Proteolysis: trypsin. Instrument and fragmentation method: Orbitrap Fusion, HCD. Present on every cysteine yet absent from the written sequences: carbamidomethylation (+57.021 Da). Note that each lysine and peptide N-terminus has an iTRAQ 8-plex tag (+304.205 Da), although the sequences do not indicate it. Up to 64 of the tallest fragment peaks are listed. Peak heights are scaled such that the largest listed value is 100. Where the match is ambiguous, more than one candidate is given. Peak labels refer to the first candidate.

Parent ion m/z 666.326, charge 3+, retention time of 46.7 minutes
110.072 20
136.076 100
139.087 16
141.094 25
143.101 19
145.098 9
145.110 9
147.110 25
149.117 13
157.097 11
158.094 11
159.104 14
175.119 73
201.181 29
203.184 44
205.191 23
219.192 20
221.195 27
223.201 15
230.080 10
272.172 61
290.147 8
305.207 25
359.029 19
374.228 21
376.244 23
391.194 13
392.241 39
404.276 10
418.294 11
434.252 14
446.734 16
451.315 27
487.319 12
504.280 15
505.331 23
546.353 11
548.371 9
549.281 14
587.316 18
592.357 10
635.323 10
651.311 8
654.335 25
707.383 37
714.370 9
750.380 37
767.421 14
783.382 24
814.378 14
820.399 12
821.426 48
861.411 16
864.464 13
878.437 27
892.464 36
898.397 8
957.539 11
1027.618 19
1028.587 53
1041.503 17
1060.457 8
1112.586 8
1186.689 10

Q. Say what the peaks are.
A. 136.076 -> imm Y | 158.094 -> y1-NH3 | 175.119 -> y1 | 290.147 -> y2 | 391.194 -> y3 | 392.241 -> b1 | 487.319 -> b2-H2O | 504.280 -> y4 | 505.331 -> b2 | 587.316 -> y5-CH4SO | 592.357 -> b3 | 651.311 -> y5 | 707.383 -> b4 | 750.380 -> y6-CH4SO | 814.378 -> y6 | 821.426 -> b5 | 878.437 -> y7-CH4SO | 892.464 -> b6 | 1041.503 -> y8-CH4SO

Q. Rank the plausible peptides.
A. {"SISDNAYQYM(+15.99)LTDR": "high, 99%"}

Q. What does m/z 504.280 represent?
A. That peak, m/z 504.280, is y4: the last 4 residues (LTDR), charge 1+.